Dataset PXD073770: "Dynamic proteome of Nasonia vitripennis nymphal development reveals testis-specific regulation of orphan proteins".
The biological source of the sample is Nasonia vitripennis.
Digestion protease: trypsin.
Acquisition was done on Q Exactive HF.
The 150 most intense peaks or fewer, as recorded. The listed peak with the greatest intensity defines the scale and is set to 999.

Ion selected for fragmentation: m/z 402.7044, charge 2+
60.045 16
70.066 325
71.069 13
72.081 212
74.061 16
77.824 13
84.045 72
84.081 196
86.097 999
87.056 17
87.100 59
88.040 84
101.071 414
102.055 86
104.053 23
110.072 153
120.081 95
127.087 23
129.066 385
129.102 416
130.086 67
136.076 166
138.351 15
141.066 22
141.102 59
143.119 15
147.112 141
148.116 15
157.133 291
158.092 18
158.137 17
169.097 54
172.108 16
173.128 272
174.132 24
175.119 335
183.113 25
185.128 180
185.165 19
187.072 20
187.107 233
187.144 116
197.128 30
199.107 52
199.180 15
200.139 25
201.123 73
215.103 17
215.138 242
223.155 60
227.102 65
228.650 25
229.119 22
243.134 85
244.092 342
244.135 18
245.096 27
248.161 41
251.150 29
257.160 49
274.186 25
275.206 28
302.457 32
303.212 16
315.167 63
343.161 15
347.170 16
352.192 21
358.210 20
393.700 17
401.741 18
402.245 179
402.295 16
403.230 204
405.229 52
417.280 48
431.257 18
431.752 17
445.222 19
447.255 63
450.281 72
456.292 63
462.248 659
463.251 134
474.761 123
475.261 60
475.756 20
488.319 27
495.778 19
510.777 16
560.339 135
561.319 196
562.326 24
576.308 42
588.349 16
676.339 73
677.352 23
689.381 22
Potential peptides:
- GADVGMVR (prob. 99%)
Mods: none
Calculated mass: 803.3960 Da
Error: -2.1 ppm
Intensity explained: 33%
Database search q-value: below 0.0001
Observed mass: 803.394 Da
Residues the ladder does not order: G1-A2
Peaks accounted for: 462.248 is y4 | 101.071 is a2 | 129.066 is b2 | 244.092 is b3 | 175.119 is y1 | 72.081 is immonium V | 561.319 is y5 | 463.251 is y4 13C | 88.040 is immonium D | 676.339 is y6 | 315.167 is a4 | 405.229 is y3 | 257.160 is y2-NH3 | 245.096 is b3 13C | 274.186 is y2 | 562.326 is y5 13C | 104.053 is immonium M | 445.222 is y4-NH3 | 158.092 is y1-NH3 | 393.700 is precursor-H2O++ | 343.161 is b4